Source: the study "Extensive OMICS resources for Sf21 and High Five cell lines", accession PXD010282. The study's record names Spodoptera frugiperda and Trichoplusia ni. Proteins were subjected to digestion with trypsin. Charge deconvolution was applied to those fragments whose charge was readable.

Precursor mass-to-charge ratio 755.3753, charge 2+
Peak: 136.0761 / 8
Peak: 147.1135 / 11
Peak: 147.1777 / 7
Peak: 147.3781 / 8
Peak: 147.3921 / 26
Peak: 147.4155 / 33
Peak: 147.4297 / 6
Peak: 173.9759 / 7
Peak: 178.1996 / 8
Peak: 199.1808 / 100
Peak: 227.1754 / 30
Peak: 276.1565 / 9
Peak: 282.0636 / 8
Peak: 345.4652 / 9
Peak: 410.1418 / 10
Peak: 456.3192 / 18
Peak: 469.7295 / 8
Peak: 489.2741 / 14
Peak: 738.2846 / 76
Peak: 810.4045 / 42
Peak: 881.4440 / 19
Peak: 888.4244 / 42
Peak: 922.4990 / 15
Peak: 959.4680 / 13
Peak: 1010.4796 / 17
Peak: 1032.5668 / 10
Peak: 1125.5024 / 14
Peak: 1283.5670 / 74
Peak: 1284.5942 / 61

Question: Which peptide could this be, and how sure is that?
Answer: LIGTDEAASYNVEK
Probability correct: 99%
Could also be: nothing close

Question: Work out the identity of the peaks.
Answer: Imm-Y (136.08) | y1 (147.11) | a2 (199.18) | b2 (227.18) | y2 (276.16) | y4 (489.27) | y7 (810.40) | y8 (881.44) | y9 (1010.48) | y10 (1125.50) | y12 (1283.57)